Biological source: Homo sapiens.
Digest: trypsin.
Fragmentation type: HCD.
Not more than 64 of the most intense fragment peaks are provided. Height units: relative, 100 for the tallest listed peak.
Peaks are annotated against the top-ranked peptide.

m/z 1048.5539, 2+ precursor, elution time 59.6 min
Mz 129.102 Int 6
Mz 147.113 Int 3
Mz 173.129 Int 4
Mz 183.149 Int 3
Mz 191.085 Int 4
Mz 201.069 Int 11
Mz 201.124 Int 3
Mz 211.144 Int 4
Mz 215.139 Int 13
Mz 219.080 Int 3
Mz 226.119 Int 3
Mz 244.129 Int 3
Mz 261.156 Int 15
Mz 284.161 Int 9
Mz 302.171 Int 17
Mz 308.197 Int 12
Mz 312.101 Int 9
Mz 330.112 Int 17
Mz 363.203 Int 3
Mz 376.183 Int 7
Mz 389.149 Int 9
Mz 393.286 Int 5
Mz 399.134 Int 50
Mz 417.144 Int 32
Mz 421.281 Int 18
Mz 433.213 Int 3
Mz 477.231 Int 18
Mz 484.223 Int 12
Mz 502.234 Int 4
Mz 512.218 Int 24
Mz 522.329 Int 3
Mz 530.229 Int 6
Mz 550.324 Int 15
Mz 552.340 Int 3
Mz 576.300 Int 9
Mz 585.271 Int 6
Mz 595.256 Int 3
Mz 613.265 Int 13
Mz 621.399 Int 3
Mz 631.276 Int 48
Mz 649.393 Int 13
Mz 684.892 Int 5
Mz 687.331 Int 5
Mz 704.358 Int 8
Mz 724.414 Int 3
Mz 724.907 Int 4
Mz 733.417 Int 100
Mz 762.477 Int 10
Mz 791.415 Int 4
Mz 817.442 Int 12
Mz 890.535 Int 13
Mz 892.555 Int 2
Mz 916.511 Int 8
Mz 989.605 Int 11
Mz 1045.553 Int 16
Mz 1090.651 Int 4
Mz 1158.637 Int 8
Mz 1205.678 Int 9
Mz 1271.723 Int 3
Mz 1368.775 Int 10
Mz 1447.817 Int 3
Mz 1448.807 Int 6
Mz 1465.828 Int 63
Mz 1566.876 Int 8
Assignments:
m/z 147.113: y1
m/z 261.156: y2
m/z 376.183: y3
m/z 477.231: y4
m/z 576.300: y5
m/z 704.358: y6
m/z 817.442: y7
m/z 916.511: y8
m/z 1045.553: y9
m/z 1158.637: y10
m/z 1271.723: y11
m/z 1368.775: y12
m/z 684.892: y12++
m/z 1465.828: y13
m/z 733.417: y13++
m/z 1566.876: y14
m/z 330.112: b3
m/z 417.144: b4
m/z 530.229: b5
m/z 631.276: b6
m/z 129.102: y1-H2O
m/z 244.129: y2-NH3
m/z 687.331: y6-NH3
m/z 1447.817: y13-H2O
m/z 1448.807: y13-NH3
m/z 724.414: y13-H2O++
m/z 724.907: y13-NH3++
m/z 312.101: b3-H2O
m/z 399.134: b4-H2O
m/z 512.218: b5-H2O
m/z 613.265: b6-H2O
m/z 389.149: a4
m/z 502.234: a5
m/z 173.129: int. SL-CO
m/z 183.149: int. PL-CO
m/z 191.085: int. SM-CO
m/z 201.069: int. SM-H2O
m/z 201.124: int. SL
m/z 211.144: int. PL
m/z 215.139: int. LT
m/z 219.080: int. SM
m/z 284.161: int. SLT-H2O
m/z 302.171: int. SLT
m/z 308.197: int. PPL
m/z 421.281: int. PPLI
m/z 433.213: int. MSLT
m/z 550.324: int. PPLIE
m/z 552.340: int. PLIEV
m/z 649.393: int. PPLIEV
Top candidate: [Gln->pyro-Glu]-QSMSLTPPLIEVLQVTDNK
ID confidence: 0.99
Modified residues: cyclisation to pyroglutamate on the N-terminus
Share of listed intensity explained: 88%
Bond coverage: 16 of 18
Protein: Protein kintoun (DNAAF2, Q9NVR5)
Location: 645-663
Species: Homo sapiens
Residues the ladder does not order: Q1-M3